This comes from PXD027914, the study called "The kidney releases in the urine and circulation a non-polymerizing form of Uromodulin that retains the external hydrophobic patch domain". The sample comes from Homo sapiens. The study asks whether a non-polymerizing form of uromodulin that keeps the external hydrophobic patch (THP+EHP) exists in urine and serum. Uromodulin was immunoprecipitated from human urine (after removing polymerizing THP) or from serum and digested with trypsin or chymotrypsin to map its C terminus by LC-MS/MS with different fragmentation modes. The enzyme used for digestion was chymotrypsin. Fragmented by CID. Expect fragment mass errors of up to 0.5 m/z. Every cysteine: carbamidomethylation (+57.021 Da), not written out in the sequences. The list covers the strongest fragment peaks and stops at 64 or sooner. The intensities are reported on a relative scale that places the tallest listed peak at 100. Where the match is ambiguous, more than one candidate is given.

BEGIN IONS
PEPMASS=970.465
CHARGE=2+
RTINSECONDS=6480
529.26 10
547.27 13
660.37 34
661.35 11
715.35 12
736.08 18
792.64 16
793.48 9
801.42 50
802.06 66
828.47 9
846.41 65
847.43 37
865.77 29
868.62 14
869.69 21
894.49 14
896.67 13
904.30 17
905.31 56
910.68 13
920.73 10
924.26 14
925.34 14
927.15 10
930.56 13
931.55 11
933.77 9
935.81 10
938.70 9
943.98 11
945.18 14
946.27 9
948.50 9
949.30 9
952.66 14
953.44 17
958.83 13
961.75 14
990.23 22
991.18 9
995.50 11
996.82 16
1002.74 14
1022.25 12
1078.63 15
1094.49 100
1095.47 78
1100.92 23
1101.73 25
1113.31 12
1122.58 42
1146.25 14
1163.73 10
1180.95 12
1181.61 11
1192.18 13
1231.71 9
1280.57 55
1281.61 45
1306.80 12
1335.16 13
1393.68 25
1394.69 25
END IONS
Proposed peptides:
#1 [-17.0265]-QVQPGDRCAVSVLDNDAL - confident
Mods: cyclisation to pyroglutamate on the N-terminus; Chemical formula: C80H130N24O30S; Theoretical neutral mass: 1938.9105 Da; Backbone bonds with an ion: 7 of 17; From protein: FRAS1-related extracellular matrix protein 2 (FREM2, Q5SZK8); Organism: Homo sapiens; Precursor neutral mass: 1938.915 Da; Order not shown by the fragments: Q1-Q3, P4-C8, D14-L18
Peak assignments: {"y5+": 547.27, "y6+": 660.37, "y8+": 846.41, "y15++": 801.42, "b8+": 924.26, "b9+": 995.50, "b10+": 1094.49, "b11+": 1181.61, "b12+": 1280.57, "b13+": 1393.68, "y5-H2O+": 529.26, "y6+ 13C": 661.35, "y8+ 13C": 847.43, "b10+ 13C": 1095.47, "b12+ 13C": 1281.61, "b13+ 13C": 1394.69}